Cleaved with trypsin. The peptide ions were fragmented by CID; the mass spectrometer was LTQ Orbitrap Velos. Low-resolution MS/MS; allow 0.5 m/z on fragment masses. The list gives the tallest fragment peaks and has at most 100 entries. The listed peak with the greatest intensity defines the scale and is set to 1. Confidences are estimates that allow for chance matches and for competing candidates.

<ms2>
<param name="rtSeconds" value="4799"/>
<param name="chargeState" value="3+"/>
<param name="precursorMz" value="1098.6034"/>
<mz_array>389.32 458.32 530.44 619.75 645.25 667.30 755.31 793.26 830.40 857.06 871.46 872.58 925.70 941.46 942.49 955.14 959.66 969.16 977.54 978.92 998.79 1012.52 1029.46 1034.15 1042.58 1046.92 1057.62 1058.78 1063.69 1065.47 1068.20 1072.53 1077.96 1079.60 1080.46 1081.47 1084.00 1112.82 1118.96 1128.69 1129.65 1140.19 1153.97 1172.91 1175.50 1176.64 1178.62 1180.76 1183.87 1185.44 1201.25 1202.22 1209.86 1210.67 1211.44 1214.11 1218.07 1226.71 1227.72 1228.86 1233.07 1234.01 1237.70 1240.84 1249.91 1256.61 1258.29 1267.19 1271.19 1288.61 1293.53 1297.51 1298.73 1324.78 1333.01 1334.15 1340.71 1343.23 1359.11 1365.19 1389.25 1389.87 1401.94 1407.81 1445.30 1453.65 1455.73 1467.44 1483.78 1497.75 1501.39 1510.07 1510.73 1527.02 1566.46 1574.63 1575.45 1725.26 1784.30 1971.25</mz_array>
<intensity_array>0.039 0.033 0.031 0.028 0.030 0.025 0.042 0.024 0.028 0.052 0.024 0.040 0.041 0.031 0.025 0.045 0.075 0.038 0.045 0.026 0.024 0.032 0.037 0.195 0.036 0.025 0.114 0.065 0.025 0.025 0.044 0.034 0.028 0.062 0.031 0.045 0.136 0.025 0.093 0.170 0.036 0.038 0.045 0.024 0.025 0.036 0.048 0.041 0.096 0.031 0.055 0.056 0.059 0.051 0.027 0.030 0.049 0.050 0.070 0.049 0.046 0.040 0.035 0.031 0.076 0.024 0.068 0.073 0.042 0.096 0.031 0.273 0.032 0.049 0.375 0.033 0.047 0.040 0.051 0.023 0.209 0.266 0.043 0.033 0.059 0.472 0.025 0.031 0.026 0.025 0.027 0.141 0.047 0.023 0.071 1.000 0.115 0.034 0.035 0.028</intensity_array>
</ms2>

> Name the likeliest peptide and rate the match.
EVFIDILEVNKPELDAQLVAENIALQLEK
ID confidence: 99%
Lower-ranked matches: none close

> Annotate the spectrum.
mz,ion
389.32,y3
959.66,b8
977.54,b17++
1034.15,b18++
1057.62,y9
1084.00,b19++
1118.96,y20++
1128.69,y10
1129.65,y10 M+1
1183.87,b21++
1227.72,y11
1228.86,y11 M+1
1240.84,b22++
1297.51,b23++
1333.01,b24++
1389.25,b25++
1453.65,b26++
1510.07,b27++
1574.63,b28++